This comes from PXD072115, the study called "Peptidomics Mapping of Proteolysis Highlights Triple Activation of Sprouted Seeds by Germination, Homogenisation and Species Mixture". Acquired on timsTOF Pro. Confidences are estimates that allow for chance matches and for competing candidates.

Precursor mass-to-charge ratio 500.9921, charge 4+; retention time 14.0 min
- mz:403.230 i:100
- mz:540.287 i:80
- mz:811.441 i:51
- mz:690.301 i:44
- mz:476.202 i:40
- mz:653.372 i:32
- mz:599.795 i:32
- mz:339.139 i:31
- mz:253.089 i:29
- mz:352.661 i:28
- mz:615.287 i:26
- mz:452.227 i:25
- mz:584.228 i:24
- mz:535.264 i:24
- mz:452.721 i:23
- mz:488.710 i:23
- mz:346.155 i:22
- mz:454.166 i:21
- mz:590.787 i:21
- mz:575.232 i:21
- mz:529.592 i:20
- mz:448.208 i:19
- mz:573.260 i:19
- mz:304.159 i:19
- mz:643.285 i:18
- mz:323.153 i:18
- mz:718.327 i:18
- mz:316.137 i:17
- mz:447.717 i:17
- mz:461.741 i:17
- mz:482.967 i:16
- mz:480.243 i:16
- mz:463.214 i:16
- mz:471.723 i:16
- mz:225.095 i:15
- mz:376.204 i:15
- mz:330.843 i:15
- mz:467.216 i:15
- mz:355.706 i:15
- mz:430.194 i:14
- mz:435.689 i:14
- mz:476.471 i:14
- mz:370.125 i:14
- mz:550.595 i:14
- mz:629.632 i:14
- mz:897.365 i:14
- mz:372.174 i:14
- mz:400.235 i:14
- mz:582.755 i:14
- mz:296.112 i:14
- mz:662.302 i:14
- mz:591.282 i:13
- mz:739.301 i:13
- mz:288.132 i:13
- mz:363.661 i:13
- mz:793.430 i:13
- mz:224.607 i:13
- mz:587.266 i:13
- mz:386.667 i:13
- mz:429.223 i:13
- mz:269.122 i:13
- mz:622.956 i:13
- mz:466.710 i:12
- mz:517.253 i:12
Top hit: VDHSGGHLEEEGTIHVER 99%
Modified residues: none | Monoisotopic mass: 1999.9348 Da | Explained intensity: 40% | Bond coverage: 9 of 17 | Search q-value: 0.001 | Observed mass: 1999.939 Da
Annotation: {"y2": 304.159, "int. HSGG": 339.139, "int. LEE": 372.174, "y3": 403.230, "y8-H2O(2+)": 461.741, "b9(2+)": 466.710, "b9(2+)+i": 467.216, "y9(2+)": 535.264, "y4": 540.287, "y15(3+)": 550.595, "y10-H2O(2+)": 590.787, "y10-NH3(2+)": 591.282, "y10(2+)": 599.795, "y5": 653.372, "a7": 662.302, "b7": 690.301, "y7-H2O": 793.430, "y7": 811.441}